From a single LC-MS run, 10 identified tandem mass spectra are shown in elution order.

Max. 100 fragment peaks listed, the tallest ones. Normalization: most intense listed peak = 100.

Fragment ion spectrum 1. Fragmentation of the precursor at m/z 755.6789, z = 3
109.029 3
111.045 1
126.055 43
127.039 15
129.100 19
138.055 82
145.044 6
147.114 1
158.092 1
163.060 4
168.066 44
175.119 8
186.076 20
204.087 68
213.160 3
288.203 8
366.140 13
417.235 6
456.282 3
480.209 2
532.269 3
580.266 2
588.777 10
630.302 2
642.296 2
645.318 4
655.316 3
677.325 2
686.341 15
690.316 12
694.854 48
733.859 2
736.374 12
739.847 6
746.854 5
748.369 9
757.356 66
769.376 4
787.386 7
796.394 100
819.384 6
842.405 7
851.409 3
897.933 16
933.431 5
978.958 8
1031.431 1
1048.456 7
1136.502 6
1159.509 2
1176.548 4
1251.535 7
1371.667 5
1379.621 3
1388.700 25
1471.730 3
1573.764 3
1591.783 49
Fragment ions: 138.055: HexNAc fragment, 158.092: y1-NH3, 168.066: HexNAc-2H2O, 175.119: y1, 186.076: HexNAc-H2O, 204.087: HexNAc, 213.160: b2, 288.203: y2, 366.140: HexHexNAc, 456.282: b4, 532.269: y4, 580.266: y10-NH3²⁺, 588.777: y10²⁺, 645.318: y11²⁺, 694.854: Y0²⁺, 796.394: Y1²⁺, 819.384: y7, 897.933: Y2²⁺, 933.431: y8, 978.958: Y3²⁺, 1031.431: y9-NH3, 1048.456: y9, 1176.548: y10, 1388.700: Y0, 1591.783: Y1
Putative peptide: VLKDNGTEDEIR, glycosylated (about 876 Da of glycan, composition uncertain) 90%

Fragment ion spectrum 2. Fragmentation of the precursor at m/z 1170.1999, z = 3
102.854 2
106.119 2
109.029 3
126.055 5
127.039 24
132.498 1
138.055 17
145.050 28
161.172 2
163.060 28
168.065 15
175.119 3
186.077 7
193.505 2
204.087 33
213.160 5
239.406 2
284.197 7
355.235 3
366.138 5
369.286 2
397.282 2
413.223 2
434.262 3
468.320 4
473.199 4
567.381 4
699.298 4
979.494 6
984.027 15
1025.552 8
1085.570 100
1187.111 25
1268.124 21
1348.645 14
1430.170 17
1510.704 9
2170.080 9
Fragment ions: 138.055: HexNAc fragment, 168.065: HexNAc-2H2O, 175.119: y1, 186.077: HexNAc-H2O, 204.087: HexNAc, 213.160: b2, 284.197: b3, 355.235: internal VAIA, 366.138: HexHexNAc, 369.286: a4, 397.282: b4, 413.223: y3, 468.320: b5, 473.199: internal DDKN, 567.381: b6, 984.027: Y0²⁺, 1085.570: Y1²⁺, 1187.111: Y2²⁺, 1268.124: Y3²⁺, 1430.170: Y5²⁺
Putative peptide: LVAIAVIDDKN(+1540.53)SSVEHTR via the M+1 peak 90%
Modified residues: an N-glycan of composition HexNAc2Hex7 on N11 | Taxon: Gallus gallus

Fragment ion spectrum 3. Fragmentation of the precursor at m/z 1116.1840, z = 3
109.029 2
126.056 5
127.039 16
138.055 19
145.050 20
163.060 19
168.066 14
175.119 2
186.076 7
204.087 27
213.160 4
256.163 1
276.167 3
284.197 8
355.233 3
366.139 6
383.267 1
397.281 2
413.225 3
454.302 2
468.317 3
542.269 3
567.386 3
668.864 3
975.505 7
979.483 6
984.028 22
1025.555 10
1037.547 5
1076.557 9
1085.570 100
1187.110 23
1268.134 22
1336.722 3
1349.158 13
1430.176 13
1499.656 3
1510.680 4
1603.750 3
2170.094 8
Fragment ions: 138.055: HexNAc fragment, 168.066: HexNAc-2H2O, 175.119: y1, 186.076: HexNAc-H2O, 204.087: HexNAc, 213.160: b2, 276.167: y2, 284.197: b3, 355.233: internal VAIA, 366.139: HexHexNAc, 397.281: b4, 413.225: y3, 468.317: b5, 542.269: y4, 567.386: b6, 984.028: Y0²⁺, 1085.570: Y1²⁺, 1187.110: Y2²⁺, 1268.134: Y3²⁺, 1349.158: Y4²⁺
Putative peptide: LVAIAVIDDKN(+1378.48)SSVEHTR via the M+1 peak 90%
Modified residues: an N-glycan of composition HexNAc2Hex6 on N11 | Taxon: Gallus gallus

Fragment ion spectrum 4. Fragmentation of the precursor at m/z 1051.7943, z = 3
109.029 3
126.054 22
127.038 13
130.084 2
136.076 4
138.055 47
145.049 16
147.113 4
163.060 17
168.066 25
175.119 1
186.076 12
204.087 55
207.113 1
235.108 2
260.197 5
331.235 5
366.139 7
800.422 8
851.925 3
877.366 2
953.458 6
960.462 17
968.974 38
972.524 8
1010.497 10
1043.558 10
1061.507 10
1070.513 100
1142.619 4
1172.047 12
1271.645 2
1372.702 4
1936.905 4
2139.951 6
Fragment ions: 130.084: y1-NH3, 136.076: imm. Y, 138.055: HexNAc fragment, 147.113: y1, 168.066: HexNAc-2H2O, 186.076: HexNAc-H2O, 204.087: HexNAc, 207.113: a2, 235.108: b2, 260.197: y2, 331.235: y3, 366.139: HexHexNAc, 851.925: y15²⁺, 877.366: b8-NH3, 968.974: Y0²⁺, 972.524: y8, 1043.558: y9, 1070.513: Y1²⁺, 1142.619: y10, 1172.047: Y2²⁺, 1372.702: y12, 1936.905: Y0
Putative peptide: YATN(+1216.42)DTEVAHNNYLALK 90%
Modified residues: an N-glycan of composition HexNAc2Hex5 on N4 | Error: +1.8 ppm

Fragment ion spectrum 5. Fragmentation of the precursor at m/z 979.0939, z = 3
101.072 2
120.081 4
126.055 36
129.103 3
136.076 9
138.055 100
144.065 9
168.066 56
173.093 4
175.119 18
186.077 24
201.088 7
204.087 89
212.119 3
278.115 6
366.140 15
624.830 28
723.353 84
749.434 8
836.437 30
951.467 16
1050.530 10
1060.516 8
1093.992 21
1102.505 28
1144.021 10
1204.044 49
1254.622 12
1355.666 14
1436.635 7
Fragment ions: 101.072: imm. Q, 120.081: imm. F, 136.076: imm. Y, 138.055: HexNAc fragment, 144.065: HexNAc fragment, 168.066: HexNAc-2H2O, 173.093: a2, 175.119: y1, 186.077: HexNAc-H2O, 201.088: b2, 204.087: HexNAc, 278.115: internal YN, 366.140: HexHexNAc, 723.353: y6, 836.437: y7, 951.467: y8, 1050.530: y9, 1102.505: Y0²⁺, 1204.044: Y1²⁺, 1254.622: y11, 1355.666: y12
Putative peptide: AEYNAAN(+730.26)DTGFVDIPQGHER via the M+1 peak 90%
Modified residues: an N-glycan of composition HexNAc2Hex2 on N7

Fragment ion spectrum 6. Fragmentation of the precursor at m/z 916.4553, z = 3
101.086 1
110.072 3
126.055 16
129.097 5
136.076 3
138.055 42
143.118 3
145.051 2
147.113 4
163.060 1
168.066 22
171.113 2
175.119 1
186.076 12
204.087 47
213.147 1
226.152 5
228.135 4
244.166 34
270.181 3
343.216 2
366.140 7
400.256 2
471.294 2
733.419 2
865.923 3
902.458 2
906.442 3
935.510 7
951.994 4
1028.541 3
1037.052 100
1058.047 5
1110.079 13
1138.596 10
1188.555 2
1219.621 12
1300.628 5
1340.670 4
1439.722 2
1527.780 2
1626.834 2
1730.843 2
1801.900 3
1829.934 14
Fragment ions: 136.076: imm. Y, 138.055: HexNAc fragment, 143.118: a2, 147.113: y1, 168.066: HexNAc-2H2O, 171.113: b2, 186.076: HexNAc-H2O, 204.087: HexNAc, 228.135: internal IN, 244.166: y2, 270.181: b3, 366.140: HexHexNAc, 400.256: y4, 471.294: y5, 733.419: y7, 935.510: Y0²⁺, 1037.052: Y1²⁺, 1110.079: Y1+Fuc²⁺, 1138.596: Y2²⁺, 1300.628: Y4²⁺, 1527.780: b15
Putative peptide: GIVINRPN(+876.32)GTDVYAGVPK via the M+1 peak 90%
Modified residues: an N-glycan of composition HexNAc2Hex2Fuc1 on N8 | Taxon: Gallus gallus

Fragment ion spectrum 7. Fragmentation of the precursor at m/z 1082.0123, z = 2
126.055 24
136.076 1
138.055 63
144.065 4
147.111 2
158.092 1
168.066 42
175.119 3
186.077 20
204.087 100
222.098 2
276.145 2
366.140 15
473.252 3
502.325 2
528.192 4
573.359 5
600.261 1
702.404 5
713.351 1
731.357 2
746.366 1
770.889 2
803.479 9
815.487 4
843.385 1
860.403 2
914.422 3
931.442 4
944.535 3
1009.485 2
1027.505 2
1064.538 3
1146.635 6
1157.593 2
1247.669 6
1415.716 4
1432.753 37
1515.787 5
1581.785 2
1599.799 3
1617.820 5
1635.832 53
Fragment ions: 138.055: HexNAc fragment, 144.065: HexNAc fragment, 147.111: y1, 158.092: a2, 168.066: HexNAc-2H2O, 186.077: HexNAc-H2O, 204.087: HexNAc, 366.140: HexHexNAc, 502.325: y4, 528.192: Hex2HexNAc, 573.359: y5, 600.261: b6-H2O, 702.404: y6, 713.351: b7-H2O, 731.357: b7, 815.487: y7, 843.385: b8-NH3, 860.403: b8, 914.422: b9-NH3, 931.442: b9, 944.535: y8, 1027.505: b10-NH3, 1146.635: y10, 1157.593: b11, 1247.669: y11, 1432.753: Y0, 1635.832: Y1
Putative peptide: N(+730.26)ATTTEIEALLEK 90%
Modified residues: an N-glycan of composition HexNAc2Hex2 on N1 | Error: -0.0 ppm | Taxon: Gallus gallus

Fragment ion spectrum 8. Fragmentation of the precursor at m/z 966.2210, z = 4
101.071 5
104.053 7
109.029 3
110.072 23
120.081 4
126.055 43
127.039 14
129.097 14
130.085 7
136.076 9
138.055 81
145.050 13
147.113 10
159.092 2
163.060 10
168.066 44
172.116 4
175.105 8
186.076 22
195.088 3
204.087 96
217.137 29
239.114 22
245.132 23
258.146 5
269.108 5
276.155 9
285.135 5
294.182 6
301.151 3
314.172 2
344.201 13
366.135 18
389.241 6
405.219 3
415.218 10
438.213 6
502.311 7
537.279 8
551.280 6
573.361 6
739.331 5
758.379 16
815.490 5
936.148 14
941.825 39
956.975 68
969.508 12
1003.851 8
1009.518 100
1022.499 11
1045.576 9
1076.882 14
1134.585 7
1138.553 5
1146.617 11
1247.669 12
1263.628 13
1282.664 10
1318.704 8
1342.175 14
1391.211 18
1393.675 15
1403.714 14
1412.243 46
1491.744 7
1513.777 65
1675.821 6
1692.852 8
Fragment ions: 104.053: imm. M, 130.085: y1-NH3, 136.076: imm. Y, 138.055: HexNAc fragment, 147.113: y1, 168.066: HexNAc-2H2O, 186.076: HexNAc-H2O, 204.087: HexNAc, 217.137: a2, 245.132: b2, 258.146: y2-H2O, 276.155: y2, 314.172: internal IEA, 344.201: b3, 366.135: HexHexNAc, 389.241: y3, 438.213: b8-NH3²⁺, 573.361: y5, 815.490: y7, 941.825: Y0³⁺, 1009.518: Y1³⁺, 1045.576: y9, 1134.585: b10, 1146.617: y10, 1247.669: y11, 1263.628: b11, 1318.704: y12, 1412.243: Y0²⁺, 1513.777: Y1²⁺
Putative peptide: MIVAYADKELEKNATTTEIEALLEK with an N-glycan of about 1038 Da, composition not settled 90%

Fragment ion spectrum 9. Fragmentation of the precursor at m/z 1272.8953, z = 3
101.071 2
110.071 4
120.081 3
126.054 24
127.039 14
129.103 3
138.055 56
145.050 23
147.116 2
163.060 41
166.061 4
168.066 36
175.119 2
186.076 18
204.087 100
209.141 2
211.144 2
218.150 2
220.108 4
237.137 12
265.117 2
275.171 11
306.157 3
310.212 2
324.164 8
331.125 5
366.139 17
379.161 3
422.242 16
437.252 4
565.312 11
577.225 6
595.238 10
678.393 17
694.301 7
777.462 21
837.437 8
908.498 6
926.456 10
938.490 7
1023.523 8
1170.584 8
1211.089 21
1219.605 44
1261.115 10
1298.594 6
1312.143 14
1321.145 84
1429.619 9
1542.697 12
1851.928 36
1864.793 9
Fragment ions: 101.071: imm. Q, 110.071: imm. H, 120.081: imm. F, 129.103: y1-H2O, 138.055: HexNAc fragment, 147.116: y1, 168.066: HexNAc-2H2O, 186.076: HexNAc-H2O, 204.087: HexNAc, 209.141: a2, 218.150: y2, 237.137: b2, 275.171: y3, 306.157: b3-H2O, 324.164: b3, 331.125: internal SNE, 366.139: HexHexNAc, 422.242: y4, 437.252: b4, 565.312: b5, 678.393: b6, 777.462: b7, 837.437: y8, 908.498: b8, 938.490: y9, 1023.523: b9, 1170.584: b10, 1219.605: Y0²⁺, 1321.145: Y1²⁺
Putative peptide: VHSLQLVMDFSN(+1378.48)ETSSQIFGAK 90%
Modified residues: an N-glycan of composition HexNAc2Hex6 on N12 | Error: -1.7 ppm | Taxon: Gallus gallus

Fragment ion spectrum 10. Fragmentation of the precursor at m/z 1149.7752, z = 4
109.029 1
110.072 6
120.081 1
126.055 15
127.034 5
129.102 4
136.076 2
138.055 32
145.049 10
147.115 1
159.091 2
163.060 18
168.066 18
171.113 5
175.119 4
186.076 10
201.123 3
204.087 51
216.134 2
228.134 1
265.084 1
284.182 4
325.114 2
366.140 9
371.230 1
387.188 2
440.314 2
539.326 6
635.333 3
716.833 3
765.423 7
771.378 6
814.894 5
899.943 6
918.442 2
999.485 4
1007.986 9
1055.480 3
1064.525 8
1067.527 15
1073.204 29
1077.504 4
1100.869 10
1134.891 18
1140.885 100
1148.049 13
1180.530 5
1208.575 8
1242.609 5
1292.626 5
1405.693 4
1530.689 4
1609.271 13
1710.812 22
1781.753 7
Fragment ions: 110.072: imm. H, 136.076: imm. Y, 138.055: HexNAc fragment, 168.066: HexNAc-2H2O, 171.113: b2, 175.119: y1, 186.076: HexNAc-H2O, 201.123: internal LS, 204.087: HexNAc, 228.134: internal LN, 366.140: HexHexNAc, 371.230: b4, 387.188: internal LSAD, 771.378: b14²⁺, 814.894: b15²⁺, 899.943: b17²⁺, 1007.986: b19²⁺, 1064.525: b20²⁺, 1073.204: Y0³⁺, 1140.885: Y1³⁺, 1208.575: Y2³⁺, 1242.609: b23²⁺, 1710.812: Y1²⁺
Putative peptide: AVLSADKLNDDYVHSGLSELLNEVSN(+1378.48)STAR 90%
Modified residues: an N-glycan of composition HexNAc2Hex6 on N26 | Error: +1.3 ppm | Taxon: Gallus gallus

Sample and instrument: Biological source: Gallus gallus. Enzyme used for proteolysis: trypsin. The experiment used Q Exactive as its mass spectrometer.